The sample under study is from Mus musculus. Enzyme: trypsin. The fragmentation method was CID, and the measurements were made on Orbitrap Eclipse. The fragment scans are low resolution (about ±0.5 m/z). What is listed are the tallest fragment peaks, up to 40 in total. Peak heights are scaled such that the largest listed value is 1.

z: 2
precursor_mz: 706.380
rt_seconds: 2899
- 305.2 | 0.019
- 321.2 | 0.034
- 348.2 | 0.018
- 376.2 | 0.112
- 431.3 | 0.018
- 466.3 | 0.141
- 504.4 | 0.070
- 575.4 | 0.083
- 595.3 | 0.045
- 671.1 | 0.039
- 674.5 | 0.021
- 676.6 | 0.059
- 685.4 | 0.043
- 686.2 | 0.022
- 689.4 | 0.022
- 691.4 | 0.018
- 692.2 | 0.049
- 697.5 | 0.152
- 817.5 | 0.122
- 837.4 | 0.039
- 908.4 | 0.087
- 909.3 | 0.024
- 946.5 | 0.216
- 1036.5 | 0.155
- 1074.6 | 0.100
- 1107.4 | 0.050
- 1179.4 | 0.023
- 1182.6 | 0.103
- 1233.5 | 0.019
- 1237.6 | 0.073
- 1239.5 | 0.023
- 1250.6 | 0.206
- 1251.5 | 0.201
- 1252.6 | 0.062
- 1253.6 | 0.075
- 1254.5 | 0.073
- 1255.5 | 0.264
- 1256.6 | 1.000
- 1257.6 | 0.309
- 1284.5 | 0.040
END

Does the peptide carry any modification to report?
Yes. On the peptide: a TMTpro tag on the N-terminus.

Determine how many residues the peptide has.
The peptide is 9 residues long.

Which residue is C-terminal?
Arginine [R].

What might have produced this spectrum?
{"[+304.2071]-AQAEIEQYR": "99%"}

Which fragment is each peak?
466.3 is y3; 595.3 is y4; 837.4 is y6; 908.4 is y7; 1036.5 is y8; 376.2 is b1; 504.4 is b2; 575.4 is b3; 817.5 is b5; 946.5 is b6; 1074.6 is b7; 1237.6 is b8; 321.2 is y2-NH3; 691.4 is y5-NH3; 348.2 is a1; 697.5 is precursor-H2O++; 909.3 is y7 13C

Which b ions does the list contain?
b1, b2, b3, b5, b6, b7 and b8.

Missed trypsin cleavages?
No missed sites.

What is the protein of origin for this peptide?
V-type proton ATPase subunit G 1 (Atp6v1g1, Q9CR51), residues 40 to 48.